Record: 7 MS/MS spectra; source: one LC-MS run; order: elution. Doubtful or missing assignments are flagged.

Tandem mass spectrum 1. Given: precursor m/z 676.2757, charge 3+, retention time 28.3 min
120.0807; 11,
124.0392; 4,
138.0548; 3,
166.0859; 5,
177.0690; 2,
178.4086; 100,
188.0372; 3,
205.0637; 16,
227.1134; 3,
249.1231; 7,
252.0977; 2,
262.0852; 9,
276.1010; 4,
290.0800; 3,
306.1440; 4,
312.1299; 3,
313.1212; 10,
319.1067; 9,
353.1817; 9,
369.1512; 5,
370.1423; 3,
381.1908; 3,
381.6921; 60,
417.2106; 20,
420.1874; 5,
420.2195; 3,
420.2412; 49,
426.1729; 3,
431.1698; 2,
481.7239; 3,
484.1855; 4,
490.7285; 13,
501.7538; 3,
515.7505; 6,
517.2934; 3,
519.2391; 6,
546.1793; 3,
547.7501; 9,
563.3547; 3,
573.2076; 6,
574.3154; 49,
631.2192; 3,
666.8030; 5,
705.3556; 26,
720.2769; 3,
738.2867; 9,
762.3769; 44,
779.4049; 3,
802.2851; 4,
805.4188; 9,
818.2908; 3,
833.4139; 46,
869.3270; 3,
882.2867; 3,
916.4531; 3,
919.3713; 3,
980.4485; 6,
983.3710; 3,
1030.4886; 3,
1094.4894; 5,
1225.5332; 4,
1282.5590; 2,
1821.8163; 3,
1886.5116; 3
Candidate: [+304.2071]-DPGMGAM[+15.9949]GGMGGGM[+31.9898]GGGMF
Certainty: 0.45
Could also be: [+304.2071]-DPGMGAM[+15.9949]GGMGGGMGGGM[+31.9898]F (0.40)
These differ only in where the modification sits.
Peak annotations for the first candidate: 120.0807 -> imm F, 166.0859 -> y1+, 262.0852 -> internal M[+15.9949]GG, 276.1010 -> internal GAM[+15.9949], 420.2412 -> b1+, 517.2934 -> b2+, 574.3154 -> b3+, 631.2192 -> y6+, 705.3556 -> b4+, 762.3769 -> b5+, 802.2851 -> y9+, 805.4188 -> a6+, 833.4139 -> b6+, 916.4531 -> b7-CH4SO+, 980.4485 -> b7+, 1030.4886 -> b9-CH4SO+, 1094.4894 -> b9+, 1225.5332 -> b10+, 1282.5590 -> b11+

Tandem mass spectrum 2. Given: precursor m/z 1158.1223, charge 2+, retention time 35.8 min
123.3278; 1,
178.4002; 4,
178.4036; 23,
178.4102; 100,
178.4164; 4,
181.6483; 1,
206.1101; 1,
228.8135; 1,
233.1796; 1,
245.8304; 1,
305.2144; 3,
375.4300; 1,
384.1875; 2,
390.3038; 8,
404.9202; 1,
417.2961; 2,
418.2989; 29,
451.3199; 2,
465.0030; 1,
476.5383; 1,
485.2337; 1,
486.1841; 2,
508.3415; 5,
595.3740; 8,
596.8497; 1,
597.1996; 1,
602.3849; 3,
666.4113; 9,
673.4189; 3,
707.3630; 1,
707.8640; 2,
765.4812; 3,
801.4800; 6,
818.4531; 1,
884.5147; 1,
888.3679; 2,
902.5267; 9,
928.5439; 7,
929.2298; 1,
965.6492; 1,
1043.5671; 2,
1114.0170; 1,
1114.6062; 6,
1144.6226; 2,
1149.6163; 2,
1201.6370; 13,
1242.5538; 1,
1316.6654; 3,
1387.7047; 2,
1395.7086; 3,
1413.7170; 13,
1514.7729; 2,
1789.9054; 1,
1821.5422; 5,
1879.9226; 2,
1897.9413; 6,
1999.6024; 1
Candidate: [+304.2071]-LPSAQTPN[+0.9840]GTDYVASGK[+304.2071]
Certainty: 0.99
Explained intensity: 50%; Cleavages seen: 15 of 16
Peak annotations: 305.2144 -> tag ion, 384.1875 -> internal PSAQ, 390.3038 -> a1+, 418.2989 -> b1+, 451.3199 -> y1+, 485.2337 -> internal PSAQT, 486.1841 -> internal PN[+0.9840]GTD, 508.3415 -> y2+, 595.3740 -> y3+, 602.3849 -> b3+, 666.4113 -> y4+, 673.4189 -> b4+, 707.3630 -> y11++, 707.8640 -> y11++ iso1, 765.4812 -> y5+, 801.4800 -> b5+, 884.5147 -> b6-H2O+, 902.5267 -> b6+, 928.5439 -> y6+, 1043.5671 -> y7+, 1114.6062 -> b8+, 1144.6226 -> y8+, 1149.6163 -> prec-NH3++, 1201.6370 -> y9+, 1316.6654 -> y10+, 1387.7047 -> b11+, 1395.7086 -> y11-H2O+, 1413.7170 -> y11+, 1514.7729 -> y12+, 1789.9054 -> b15-H2O+, 1879.9226 -> y16-H2O+, 1897.9413 -> y16+

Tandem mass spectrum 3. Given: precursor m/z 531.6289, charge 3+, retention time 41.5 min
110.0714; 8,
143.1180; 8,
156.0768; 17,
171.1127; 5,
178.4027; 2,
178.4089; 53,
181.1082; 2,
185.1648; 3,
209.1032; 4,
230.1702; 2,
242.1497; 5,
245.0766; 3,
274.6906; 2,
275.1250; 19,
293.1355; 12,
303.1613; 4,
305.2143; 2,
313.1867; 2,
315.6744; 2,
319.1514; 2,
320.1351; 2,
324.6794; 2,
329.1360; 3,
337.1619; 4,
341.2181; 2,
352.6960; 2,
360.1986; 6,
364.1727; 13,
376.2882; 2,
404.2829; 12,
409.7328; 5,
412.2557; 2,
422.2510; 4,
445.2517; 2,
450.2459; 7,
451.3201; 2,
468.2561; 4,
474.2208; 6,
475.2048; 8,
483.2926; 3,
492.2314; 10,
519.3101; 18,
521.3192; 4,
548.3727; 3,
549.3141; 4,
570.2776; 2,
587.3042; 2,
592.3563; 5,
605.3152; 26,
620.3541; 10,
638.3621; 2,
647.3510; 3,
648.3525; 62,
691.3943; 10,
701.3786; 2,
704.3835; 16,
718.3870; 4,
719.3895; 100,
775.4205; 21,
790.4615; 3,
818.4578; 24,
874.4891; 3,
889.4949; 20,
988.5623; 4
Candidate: [+304.2071]-VDEAVAVLQAHH
Certainty: 0.99
Explained intensity: 79%; Cleavages seen: 11 of 11; Specificity: one end was not made by the enzyme
Peak annotations: 110.0714 -> imm H, 143.1180 -> internal AV-CO, 156.0768 -> y1+, 171.1127 -> internal AV, 181.1082 -> internal AH-CO, 209.1032 -> internal AH, 242.1497 -> internal LQ, 245.0766 -> internal DE, 275.1250 -> y2-H2O+, 293.1355 -> y2+, 303.1613 -> y5++, 305.2143 -> tag ion, 313.1867 -> internal LQA, 337.1619 -> internal QAH, 341.2181 -> internal VLQ, 352.6960 -> y6++, 364.1727 -> y3+, 376.2882 -> a1+, 404.2829 -> b1+, 412.2557 -> internal AVLQ, 450.2459 -> internal LQAH, 474.2208 -> y4-H2O+, 475.2048 -> y4-NH3+, 492.2314 -> y4+, 519.3101 -> b2+, 605.3152 -> y5+, 620.3541 -> a3+, 648.3525 -> b3+, 691.3943 -> a4+, 701.3786 -> b4-H2O+, 704.3835 -> y6+, 719.3895 -> b4+, 775.4205 -> y7+, 790.4615 -> a5+, 818.4578 -> b5+, 874.4891 -> y8+, 889.4949 -> b6+, 988.5623 -> b7+

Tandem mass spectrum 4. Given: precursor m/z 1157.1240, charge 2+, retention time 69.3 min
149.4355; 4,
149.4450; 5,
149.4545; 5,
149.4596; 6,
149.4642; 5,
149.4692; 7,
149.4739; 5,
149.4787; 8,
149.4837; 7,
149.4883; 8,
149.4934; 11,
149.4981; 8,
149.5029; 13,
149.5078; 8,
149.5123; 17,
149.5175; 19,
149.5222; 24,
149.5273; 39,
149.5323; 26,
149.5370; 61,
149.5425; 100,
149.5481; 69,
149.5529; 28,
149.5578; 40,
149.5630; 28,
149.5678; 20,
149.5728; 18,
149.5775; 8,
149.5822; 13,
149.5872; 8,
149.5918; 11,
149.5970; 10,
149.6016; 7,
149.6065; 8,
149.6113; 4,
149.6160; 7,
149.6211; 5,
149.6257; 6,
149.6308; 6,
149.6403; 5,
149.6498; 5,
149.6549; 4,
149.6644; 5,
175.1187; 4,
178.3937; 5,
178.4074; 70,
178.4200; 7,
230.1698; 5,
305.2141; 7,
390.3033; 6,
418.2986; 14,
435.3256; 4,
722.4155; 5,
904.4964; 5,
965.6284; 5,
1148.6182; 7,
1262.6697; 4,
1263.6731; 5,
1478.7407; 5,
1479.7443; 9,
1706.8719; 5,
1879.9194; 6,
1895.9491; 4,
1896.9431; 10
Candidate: [+304.2071]-IW[+3.9949]NLSENSTSGSTQLVLR
Certainty: 0.40
Peak annotations: 175.1187 -> y1+, 305.2141 -> tag ion, 390.3033 -> a1+, 418.2986 -> b1+, 722.4155 -> b3+, 1148.6182 -> y11+, 1262.6697 -> y12+, 1263.6731 -> y12+ iso1, 1478.7407 -> y14+, 1479.7443 -> b11-H2O+, 1895.9491 -> y17+

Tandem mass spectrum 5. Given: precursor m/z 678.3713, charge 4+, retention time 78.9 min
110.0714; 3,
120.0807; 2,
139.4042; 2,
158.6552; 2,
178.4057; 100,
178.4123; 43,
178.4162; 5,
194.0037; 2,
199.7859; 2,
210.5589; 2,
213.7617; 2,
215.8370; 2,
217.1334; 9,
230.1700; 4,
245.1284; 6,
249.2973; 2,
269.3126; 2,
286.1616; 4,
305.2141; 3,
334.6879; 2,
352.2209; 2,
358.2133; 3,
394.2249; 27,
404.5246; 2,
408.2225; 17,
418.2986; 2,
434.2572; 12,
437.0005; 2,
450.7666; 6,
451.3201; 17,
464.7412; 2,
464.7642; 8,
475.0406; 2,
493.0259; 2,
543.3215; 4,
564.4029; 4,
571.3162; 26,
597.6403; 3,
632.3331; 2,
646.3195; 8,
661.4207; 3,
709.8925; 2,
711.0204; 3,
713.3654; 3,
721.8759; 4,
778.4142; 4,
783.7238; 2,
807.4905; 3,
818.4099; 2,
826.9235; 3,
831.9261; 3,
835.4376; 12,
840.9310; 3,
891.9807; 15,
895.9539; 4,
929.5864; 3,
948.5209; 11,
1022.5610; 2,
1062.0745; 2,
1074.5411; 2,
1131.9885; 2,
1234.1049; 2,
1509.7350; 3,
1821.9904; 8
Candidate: [+304.2071]-EHPFILNLQEDQIENLK[+304.2071] with a sodium ion in place of a proton (+21.982 Da); the site is not settled
Certainty: 0.90
Peak annotations: 110.0714 -> imm H, 120.0807 -> imm F, 286.1616 -> b2++, 305.2141 -> tag ion, 334.6879 -> b3++, 358.2133 -> internal PFI, 408.2225 -> b4++, 434.2572 -> b1+, 451.3201 -> y1+, 464.7642 -> b5++, 543.3215 -> a2+, 564.4029 -> y2+, 571.3162 -> b2+, 661.4207 -> y3-NH3+, 713.3654 -> y9-NH3++, 721.8759 -> y9++, 778.4142 -> y10++, 807.4905 -> y4+, 826.9235 -> y11-NH3++, 831.9261 -> b11++, 835.4376 -> y11++, 891.9807 -> y12++, 895.9539 -> b12++, 948.5209 -> y13++, 1062.0745 -> y15-NH3++

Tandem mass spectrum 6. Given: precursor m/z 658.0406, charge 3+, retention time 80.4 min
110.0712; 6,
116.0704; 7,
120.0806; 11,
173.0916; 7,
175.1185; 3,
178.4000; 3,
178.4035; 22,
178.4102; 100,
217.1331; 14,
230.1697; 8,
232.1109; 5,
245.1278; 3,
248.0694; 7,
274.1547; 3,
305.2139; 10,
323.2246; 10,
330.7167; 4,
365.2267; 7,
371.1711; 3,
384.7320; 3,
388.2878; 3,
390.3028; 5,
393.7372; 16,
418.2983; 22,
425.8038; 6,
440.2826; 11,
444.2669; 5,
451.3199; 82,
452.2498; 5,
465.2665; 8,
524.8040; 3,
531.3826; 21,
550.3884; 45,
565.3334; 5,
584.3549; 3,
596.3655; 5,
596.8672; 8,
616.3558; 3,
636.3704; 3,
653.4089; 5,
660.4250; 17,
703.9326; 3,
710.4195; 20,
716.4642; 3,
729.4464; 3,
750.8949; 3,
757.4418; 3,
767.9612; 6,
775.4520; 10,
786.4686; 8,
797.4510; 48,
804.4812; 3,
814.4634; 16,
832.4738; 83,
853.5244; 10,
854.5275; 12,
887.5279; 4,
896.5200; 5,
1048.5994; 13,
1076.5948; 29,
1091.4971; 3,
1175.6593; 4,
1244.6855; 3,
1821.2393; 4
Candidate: [+304.2071]-ILES[+27.9949]GPFVSC[+57.0215]VK[+304.2071]
Certainty: 0.90
Explained intensity: 58%; Cleavages seen: 10 of 11
Peak annotations: 120.0806 -> imm F, 217.1331 -> internal PF-CO, 245.1278 -> internal PF, 248.0694 -> internal SC[+57.0215], 305.2139 -> tag ion, 390.3028 -> a1+, 418.2983 -> b1+, 451.3199 -> y1+, 531.3826 -> b2+, 550.3884 -> y2+, 660.4250 -> b3+, 710.4195 -> y3+, 757.4418 -> b4-H2O+, 775.4520 -> b4+, 797.4510 -> y4+, 804.4812 -> a5+, 814.4634 -> b5-H2O+, 832.4738 -> b5+, 896.5200 -> y5+, 1048.5994 -> a7+, 1076.5948 -> b7+, 1175.6593 -> b8+, 1244.6855 -> b9-H2O+

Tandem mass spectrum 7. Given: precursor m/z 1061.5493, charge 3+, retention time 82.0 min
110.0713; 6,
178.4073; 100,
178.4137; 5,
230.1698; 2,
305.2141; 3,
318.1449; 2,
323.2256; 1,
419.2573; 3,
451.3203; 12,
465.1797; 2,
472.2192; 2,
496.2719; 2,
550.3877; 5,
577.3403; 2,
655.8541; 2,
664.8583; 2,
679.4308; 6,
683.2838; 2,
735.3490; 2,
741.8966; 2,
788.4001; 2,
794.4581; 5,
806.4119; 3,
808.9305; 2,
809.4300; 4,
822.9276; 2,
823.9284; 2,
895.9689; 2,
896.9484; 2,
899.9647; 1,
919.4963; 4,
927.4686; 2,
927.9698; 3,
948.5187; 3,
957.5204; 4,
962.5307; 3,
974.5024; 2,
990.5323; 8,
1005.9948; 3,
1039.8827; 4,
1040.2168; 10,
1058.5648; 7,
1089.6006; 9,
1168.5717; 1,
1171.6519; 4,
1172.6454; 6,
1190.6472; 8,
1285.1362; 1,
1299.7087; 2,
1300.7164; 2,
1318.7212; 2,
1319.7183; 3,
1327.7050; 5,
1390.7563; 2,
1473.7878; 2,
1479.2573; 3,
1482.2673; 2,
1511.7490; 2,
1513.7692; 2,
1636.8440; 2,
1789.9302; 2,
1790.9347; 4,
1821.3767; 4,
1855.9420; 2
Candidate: [+304.2071]-NWNSLAVTHPGYM[+15.9949]AFLTYDEVK[+304.2071] as its M+2 isotope
Certainty: 0.95
Explained intensity: 43%; Cleavages seen: 16 of 21
Peak annotations: 110.0713 -> imm H, 305.2141 -> tag ion, 318.1449 -> internal PGY, 419.2573 -> b1+, 451.3203 -> y1+, 465.1797 -> internal PGYM[+15.9949], 550.3877 -> y2+, 577.3403 -> a2+, 679.4308 -> y3+, 683.2838 -> internal PGYM[+15.9949]AF, 788.4001 -> b4-H2O+, 794.4581 -> y4+, 806.4119 -> b4+, 822.9276 -> b12++, 919.4963 -> b5+, 927.4686 -> y13++, 927.9698 -> y13++ iso1, 957.5204 -> y5+, 962.5307 -> a6+, 990.5323 -> b6+, 1058.5648 -> y6+, 1089.6006 -> b7+, 1171.6519 -> y7+, 1172.6454 -> b8-H2O+, 1190.6472 -> b8+, 1299.7087 -> a9+, 1300.7164 -> y8-H2O+, 1318.7212 -> y8+, 1319.7183 -> y8+ iso1, 1327.7050 -> b9+, 1789.9302 -> y13-CH4SO+, 1790.9347 -> y13-CH4SO+ iso1

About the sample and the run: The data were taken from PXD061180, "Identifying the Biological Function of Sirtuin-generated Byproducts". The sample under study is from Homo sapiens. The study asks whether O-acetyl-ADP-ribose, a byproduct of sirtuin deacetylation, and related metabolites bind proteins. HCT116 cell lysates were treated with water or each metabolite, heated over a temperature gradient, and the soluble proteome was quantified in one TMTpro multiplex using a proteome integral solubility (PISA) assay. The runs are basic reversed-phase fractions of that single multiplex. Conditions of this sample: strain: HCT116; material: cell lysate; extract: soluble fraction after 48-58 °C heat gradient; multiplexed treatments: water control, O-acetyl-ADP-ribose, ADP-ribose, nicotinamide, NAD, AMP (1 mM each). Cleavage enzyme: trypsin. The spectra come from Orbitrap Fusion Lumos, and fragmentation was by HCD.